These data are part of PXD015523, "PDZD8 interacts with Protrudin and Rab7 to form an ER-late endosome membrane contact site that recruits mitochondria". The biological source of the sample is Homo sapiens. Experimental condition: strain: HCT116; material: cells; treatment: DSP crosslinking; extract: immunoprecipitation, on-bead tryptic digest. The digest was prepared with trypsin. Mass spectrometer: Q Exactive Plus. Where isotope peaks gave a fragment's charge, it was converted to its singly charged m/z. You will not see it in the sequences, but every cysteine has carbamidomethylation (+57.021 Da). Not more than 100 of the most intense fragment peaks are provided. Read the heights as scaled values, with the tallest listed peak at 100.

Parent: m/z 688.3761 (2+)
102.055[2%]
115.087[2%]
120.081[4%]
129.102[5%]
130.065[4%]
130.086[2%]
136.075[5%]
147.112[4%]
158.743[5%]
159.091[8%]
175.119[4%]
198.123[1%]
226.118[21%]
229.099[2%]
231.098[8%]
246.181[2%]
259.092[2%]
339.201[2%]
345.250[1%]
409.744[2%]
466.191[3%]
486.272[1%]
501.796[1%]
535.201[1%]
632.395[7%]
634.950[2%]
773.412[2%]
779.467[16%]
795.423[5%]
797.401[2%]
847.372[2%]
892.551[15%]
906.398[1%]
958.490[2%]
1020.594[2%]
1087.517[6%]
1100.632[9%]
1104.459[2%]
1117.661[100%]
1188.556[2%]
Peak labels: {"147.112": "y1 +K", "246.181": "y2 +V", "345.250": "y3 +V", "632.395": "y6 +STV", "779.467": "y7 +F", "892.551": "y8 +L", "1020.594": "y9 +Q", "1117.661": "y10 +P", "259.092": "b2 +EE", "129.102": "y1-H2O", "130.086": "y1-NH3", "501.796": "y9-H2O 2+", "1100.632": "y10-NH3", "466.191": "b4-H2O", "102.055": "a1", "231.098": "a2", "198.123": "PQ-CO internal", "226.118": "PQ internal", "339.201": "PQL internal", "486.272": "PQLF internal", "120.081": "immonium F"}
Peptide: EEPQLFSTVVVK
Probability: 99%
Formula: C63H102N14O20; Mass error: -1.3 ppm; Explained intensity: 78%; Bond coverage: 8 of 11; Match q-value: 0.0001; Species: Homo sapiens; Residues the ladder does not order: S7-V9